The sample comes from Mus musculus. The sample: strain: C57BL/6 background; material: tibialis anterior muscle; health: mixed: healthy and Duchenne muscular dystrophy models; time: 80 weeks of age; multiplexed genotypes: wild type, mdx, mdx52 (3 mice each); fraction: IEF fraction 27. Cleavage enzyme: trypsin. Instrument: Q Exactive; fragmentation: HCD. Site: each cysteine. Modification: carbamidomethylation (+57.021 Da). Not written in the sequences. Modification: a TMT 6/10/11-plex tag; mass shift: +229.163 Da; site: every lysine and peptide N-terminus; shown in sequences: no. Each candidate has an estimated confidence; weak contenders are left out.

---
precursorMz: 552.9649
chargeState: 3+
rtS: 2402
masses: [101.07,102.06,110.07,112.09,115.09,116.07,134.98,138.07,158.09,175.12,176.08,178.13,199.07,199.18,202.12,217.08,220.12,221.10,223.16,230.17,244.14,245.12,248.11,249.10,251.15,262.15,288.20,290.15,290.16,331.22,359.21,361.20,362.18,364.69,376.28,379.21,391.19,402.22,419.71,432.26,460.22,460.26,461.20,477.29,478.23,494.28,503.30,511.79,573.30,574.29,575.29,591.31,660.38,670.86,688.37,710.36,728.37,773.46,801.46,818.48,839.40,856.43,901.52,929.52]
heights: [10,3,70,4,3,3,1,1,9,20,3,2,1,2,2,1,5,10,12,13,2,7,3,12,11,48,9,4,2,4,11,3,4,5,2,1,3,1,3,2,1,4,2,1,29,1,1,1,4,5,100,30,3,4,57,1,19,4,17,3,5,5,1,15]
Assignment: ETDLLQHLSESR - 99%
Formula: C67[13C]4H118N19[15N]O25 | Theoretical neutral mass: 1655.8682 Da | Cleavages seen: 11 of 11 | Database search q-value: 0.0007 | Protein match: Carnitine O-palmitoyltransferase 1, muscle isoform (Cpt1b, Q924X2) | Residues: 322-333 | Taxon: Mus musculus | Observed mass: 1655.873 Da | Residues whose order the peaks leave open: none
Peak labels:
101.07	immonium Q
102.06	immonium E
110.07	immonium H
112.09	immonium R-NH3
158.09	y1-NH3
175.12	y1
199.07	int(TD-H2O)
217.08	int(TD)
223.16	int(HL-CO)
230.17	tag ion
244.14	y2-H2O
245.12	y2-NH3
251.15	int(HL)
262.15	y2
331.22	a1
359.21	b1
364.69	y6²⁺
379.21	int(LQH)
391.19	y3
419.71	y7-H2O²⁺
432.26	a2
460.22	y4-H2O
460.26	b2
461.20	y4-NH3
478.23	y4
573.30	y5-H2O
574.29	y5-NH3
575.29	b3
591.31	y5
660.38	a4
688.37	b4
710.36	y6-H2O
728.37	y6
773.46	a5
801.46	b5
839.40	y7-NH3
856.43	y7
901.52	a6
929.52	b6